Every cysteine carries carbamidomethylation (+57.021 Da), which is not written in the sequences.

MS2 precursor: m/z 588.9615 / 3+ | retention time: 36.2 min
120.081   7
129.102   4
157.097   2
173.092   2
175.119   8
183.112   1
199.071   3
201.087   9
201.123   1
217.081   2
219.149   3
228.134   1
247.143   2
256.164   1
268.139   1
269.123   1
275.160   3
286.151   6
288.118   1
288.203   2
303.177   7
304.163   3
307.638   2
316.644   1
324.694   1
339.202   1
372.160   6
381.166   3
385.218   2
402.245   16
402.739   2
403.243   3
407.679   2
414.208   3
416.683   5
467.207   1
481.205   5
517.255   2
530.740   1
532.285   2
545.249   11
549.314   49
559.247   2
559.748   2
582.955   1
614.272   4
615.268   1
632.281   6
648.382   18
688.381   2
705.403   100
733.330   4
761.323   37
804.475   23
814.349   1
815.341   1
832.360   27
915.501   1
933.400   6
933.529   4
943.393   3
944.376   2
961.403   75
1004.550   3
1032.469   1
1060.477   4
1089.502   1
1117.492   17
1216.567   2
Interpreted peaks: {"175.119": "y1 +R", "303.177": "y2 +Q", "402.245": "y3 +V", "549.314": "y4 +F", "275.160": "y4++", "648.382": "y5 +V", "324.694": "y5++", "705.403": "y6 +G", "804.475": "y7 +V", "402.739": "y7++", "1004.550": "y9 +AE", "286.151": "b2 +RE", "414.208": "b3 +Q", "545.249": "b4 +M", "632.281": "b5 +S", "316.644": "b5++", "761.323": "b6 +E", "381.166": "b6++", "832.360": "b7 +A", "416.683": "b7++", "961.403": "b8 +E", "481.205": "b8++", "1060.477": "b9 +V", "530.740": "b9++", "1117.492": "b10 +G", "559.247": "b10++", "1216.567": "b11 +V", "385.218": "y3-NH3", "532.285": "y4-NH3", "688.381": "y6-NH3", "915.501": "y8-H2O", "268.139": "b2-H2O", "269.123": "b2-NH3", "614.272": "b5-H2O", "307.638": "b5-H2O++", "372.160": "b6-H2O++", "814.349": "b7-H2O", "815.341": "b7-NH3", "407.679": "b7-H2O++", "943.393": "b8-H2O", "944.376": "b8-NH3", "517.255": "a4", "733.330": "a6", "1089.502": "a10", "582.955": "precursor-H2O+++", "129.102": "VG-CO internal", "157.097": "VG internal", "173.092": "EA-CO internal", "199.071": "SE-H2O internal", "201.087": "EA internal", "217.081": "SE internal", "219.149": "VF-CO internal", "228.134": "VQ internal", "247.143": "VF internal", "256.164": "VGV internal", "288.118": "SEA internal", "304.163": "GVF internal", "120.081": "imm F", "559.748": "b10++ isotope"}
Candidate sequences: {"REQMSEAEVGVFVQR": "99%"}
Modifications: none
Precursor mass error: +0.1 ppm
Intensity explained: 96%
Bond coverage: 13 of 14
Residues whose order the peaks leave open: R1-E2

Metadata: Species of origin: Homo sapiens. How were the ions fragmented? By HCD.